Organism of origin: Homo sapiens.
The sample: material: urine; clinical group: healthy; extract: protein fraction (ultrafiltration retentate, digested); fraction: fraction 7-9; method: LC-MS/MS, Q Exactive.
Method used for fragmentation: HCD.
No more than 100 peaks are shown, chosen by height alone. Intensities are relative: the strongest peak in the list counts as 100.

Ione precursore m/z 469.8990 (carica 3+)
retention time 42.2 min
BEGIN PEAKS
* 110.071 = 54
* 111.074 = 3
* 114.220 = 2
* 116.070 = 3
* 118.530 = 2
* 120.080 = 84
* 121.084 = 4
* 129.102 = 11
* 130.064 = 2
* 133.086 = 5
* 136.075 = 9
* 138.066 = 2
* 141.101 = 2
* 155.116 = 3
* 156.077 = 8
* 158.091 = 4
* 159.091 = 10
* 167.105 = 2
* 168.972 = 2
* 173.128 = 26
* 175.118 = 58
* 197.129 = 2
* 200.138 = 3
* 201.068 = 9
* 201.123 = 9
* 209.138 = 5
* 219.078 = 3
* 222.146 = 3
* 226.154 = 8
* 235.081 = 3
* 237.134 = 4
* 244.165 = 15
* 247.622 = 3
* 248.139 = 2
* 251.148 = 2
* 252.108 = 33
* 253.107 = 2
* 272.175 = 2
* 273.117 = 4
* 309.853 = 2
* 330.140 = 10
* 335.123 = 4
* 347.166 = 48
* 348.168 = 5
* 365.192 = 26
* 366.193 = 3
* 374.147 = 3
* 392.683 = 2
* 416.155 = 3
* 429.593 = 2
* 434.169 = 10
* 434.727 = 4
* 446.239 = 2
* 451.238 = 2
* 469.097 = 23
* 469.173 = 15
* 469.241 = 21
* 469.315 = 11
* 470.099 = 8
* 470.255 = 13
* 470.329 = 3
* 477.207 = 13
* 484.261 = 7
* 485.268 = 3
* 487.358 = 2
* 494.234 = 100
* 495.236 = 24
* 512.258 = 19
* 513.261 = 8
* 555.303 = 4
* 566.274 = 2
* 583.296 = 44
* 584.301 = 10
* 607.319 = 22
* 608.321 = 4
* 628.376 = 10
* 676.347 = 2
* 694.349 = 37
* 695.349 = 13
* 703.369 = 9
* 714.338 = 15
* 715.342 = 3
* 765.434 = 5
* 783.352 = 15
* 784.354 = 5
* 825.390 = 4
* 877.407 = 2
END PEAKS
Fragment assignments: {"110.071": "H immonium", "111.074": "H immonium 13C", "120.080": "F immonium", "121.084": "F immonium 13C", "158.091": "y_1-NH3", "173.128": "int(SL-CO)", "175.118": "y_1", "201.068": "int(MS-H2O)", "201.123": "int(SL)", "219.078": "int(MS)", "235.081": "b_2-NH3", "247.622": "y_4^2+", "252.108": "b_2", "273.117": "y_2-NH3", "330.140": "y_3-NH3", "347.166": "y_3", "348.168": "y_3 13C", "365.192": "b_3", "366.193": "b_3 13C", "446.239": "int(NLFA)", "477.207": "y_4-NH3", "484.261": "a_4", "485.268": "a_4 13C", "494.234": "y_4", "495.236": "y_4 13C", "512.258": "b_4", "513.261": "b_4 13C", "555.303": "a_5", "566.274": "b_5-NH3", "583.296": "b_5", "584.301": "b_5 13C", "607.319": "y_5", "608.321": "y_5 13C", "694.349": "y_6", "695.349": "y_6 13C", "714.338": "b_6", "715.342": "b_6 13C", "783.352": "b_7-H2O", "784.354": "b_7-H2O 13C", "825.390": "y_7"}
Candidate sequences:
1. HNLFAMSLFGDR | confident
Modifications: none
Molecular formula: C63H94N18O17S
Error: -0.9 ppm
Share of listed intensity explained: 73%
Cleavages seen: 9 of 11
Organism: Homo sapiens
Neutral mass: 1406.675 Da